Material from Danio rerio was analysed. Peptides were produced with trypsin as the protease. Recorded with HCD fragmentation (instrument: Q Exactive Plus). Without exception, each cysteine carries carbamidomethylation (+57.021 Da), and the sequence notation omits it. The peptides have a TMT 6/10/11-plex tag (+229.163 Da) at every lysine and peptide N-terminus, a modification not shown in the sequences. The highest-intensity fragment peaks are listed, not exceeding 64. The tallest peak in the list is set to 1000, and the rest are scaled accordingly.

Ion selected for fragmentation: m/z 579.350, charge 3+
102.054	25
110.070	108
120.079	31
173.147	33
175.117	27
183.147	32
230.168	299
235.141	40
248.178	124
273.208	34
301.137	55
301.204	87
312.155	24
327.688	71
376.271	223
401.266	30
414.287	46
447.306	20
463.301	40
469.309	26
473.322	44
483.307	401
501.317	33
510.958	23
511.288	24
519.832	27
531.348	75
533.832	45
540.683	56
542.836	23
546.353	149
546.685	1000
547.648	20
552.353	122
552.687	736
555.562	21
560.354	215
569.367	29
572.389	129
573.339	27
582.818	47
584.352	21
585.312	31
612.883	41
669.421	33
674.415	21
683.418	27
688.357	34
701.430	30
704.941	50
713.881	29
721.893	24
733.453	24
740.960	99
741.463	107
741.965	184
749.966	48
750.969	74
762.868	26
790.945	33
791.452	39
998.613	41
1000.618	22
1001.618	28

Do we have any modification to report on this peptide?
Yes: phosphorylation on S3.

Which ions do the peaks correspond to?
[(546.685, "p-H3PO4+++"), (483.307, "b3-H3PO4+"), (230.168, "tag ion"), (376.271, "y1+"), (572.389, "y3+"), (301.204, "b1+"), (582.818, "b6++"), (414.287, "b2+"), (533.832, "b6-H3PO4++"), (612.883, "y7-H3PO4++"), (273.208, "a1+"), (669.421, "y8-H3PO4++"), (701.430, "y4+"), (569.367, "y6-H2O++"), (573.339, "p-H2O+++"), (683.418, "y4-H2O+"), (469.309, "b5-H3PO4++"), (102.054, "imm E"), (584.352, "internal-PKE")]

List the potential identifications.
AIS[Phospho]PKEPVK (99%)

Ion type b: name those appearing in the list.
b1, b2 and b6.

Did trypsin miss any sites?
1 skipped, after K5.